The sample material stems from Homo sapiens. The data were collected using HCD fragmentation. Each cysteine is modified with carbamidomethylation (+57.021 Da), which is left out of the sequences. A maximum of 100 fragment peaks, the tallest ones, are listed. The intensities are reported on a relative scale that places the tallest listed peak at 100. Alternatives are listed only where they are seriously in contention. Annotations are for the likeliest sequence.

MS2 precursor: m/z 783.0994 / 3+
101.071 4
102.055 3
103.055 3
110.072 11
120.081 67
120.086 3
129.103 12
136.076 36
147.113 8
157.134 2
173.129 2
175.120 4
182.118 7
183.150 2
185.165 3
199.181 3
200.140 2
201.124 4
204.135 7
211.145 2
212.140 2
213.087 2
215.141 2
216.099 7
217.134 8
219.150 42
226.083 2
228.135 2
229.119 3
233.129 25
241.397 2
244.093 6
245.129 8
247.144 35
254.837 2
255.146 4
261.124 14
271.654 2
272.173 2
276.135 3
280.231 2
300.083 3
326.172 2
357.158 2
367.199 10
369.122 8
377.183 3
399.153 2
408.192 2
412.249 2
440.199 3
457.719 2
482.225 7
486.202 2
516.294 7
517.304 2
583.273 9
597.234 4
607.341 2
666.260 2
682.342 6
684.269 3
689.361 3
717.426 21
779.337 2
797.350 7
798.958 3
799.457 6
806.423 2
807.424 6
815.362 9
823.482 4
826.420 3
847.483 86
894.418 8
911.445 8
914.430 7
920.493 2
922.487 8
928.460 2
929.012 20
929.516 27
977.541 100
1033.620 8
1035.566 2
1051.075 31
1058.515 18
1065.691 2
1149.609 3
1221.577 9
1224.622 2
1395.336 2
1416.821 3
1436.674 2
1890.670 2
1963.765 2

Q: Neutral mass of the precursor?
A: Computed: 2346.276 Da. Method: (m/z − 1.00728) × 3.

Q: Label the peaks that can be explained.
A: 175.120 -> y1, 272.173 -> y2, 516.294 -> y4, 823.482 -> y7, 412.249 -> y7++, 1033.620 -> y9, 717.426 -> y12++, 798.958 -> y13++, 847.483 -> y14++, 929.012 -> y15++, 977.541 -> y16++, 1051.075 -> y17++, 247.144 -> b2, 255.146 -> y2-NH3, 1416.821 -> y12-NH3, 920.493 -> y15-NH3++, 219.150 -> a2, 183.150 -> internal PL-CO, 211.145 -> internal PL, 217.134 -> internal FP-CO, 233.129 -> internal PY-CO, 245.129 -> internal FP, 261.124 -> internal PY, 408.192 -> internal FPY, 120.081 -> immonium F, 136.076 -> immonium Y, 929.516 -> y15++ 13C

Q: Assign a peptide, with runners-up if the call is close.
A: FVFPYPYPFRPLPPIPFPR
Posterior probability: 0.99